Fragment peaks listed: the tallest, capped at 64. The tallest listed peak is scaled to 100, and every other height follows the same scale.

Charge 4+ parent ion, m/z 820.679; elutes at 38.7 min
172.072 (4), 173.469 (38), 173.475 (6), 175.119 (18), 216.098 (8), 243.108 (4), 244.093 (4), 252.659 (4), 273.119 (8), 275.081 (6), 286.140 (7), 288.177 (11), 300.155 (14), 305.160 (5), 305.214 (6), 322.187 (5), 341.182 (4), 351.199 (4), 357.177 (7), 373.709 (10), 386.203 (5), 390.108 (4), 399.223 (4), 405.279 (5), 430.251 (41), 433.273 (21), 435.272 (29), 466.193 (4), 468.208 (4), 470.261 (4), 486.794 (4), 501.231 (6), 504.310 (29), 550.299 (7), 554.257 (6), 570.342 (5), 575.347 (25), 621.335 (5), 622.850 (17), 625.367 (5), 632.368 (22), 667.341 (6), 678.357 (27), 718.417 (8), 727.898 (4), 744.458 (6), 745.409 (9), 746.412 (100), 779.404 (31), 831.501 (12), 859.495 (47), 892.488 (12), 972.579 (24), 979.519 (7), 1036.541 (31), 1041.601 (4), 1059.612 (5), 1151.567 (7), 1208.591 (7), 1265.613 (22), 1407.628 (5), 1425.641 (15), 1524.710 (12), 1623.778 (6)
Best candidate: [iTRAQ8plex]-QAAGNLISQGIDALVVC[Carbamidomethyl]GGDGSLTGADLFR (99%)
Formula: C133[13C]7H231N40[15N]O47S
Cleavages seen: 24 of 29
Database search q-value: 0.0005
From protein: ATP-dependent 6-phosphofructokinase subunit alpha (PFK1, P16861)
Location: 290-319
Organism: Saccharomyces cerevisiae
Observed mass: 3278.687 Da
Order not shown by the fragments: Q9-L14
Interpreted peaks: 172.07: int(GN), 175.12: y1, 216.10: int(SQ), 243.11: int(AGN), 244.09: int(GAD), 273.12: int(SQG), 275.08: int(C[Carbamidomethyl]GG), 286.14: int(GID), 300.16: int(IDA), 305.16: y2-NH3, 305.21: whole tag, 322.19: y2, 357.18: int(GIDA), 386.20: int(ISQG), 390.11: int(C[Carbamidomethyl]GGD), 399.22: int(DALV), 405.28: a1, 433.27: b1, 435.27: y3, 504.31: b2, 550.30: y4, 575.35: b3, 621.34: y5, 632.37: b4, 678.36: y6, 718.42: a5, 746.41: b5, 779.40: y7, 831.50: a6, 859.50: b6, 892.49: y8, 972.58: b7, 979.52: y9, 1036.54: y10, 1041.60: b8-H2O, 1059.61: b8, 1151.57: y11, 1208.59: y12, 1265.61: y13, 1407.63: y14-H2O, 1425.64: y14, 1524.71: y15, 1623.78: y16

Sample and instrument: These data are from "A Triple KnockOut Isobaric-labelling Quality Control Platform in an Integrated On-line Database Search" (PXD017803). Biological source: Saccharomyces cerevisiae. Yeast digests labelled with TMTpro following the SL-TMT protocol; analysed on Orbitrap Fusion/Fusion Lumos by real-time search SPS-MS3 or high-resolution MS2. Enzymatic digestion was performed using trypsin. The spectra were recorded with HCD fragmentation.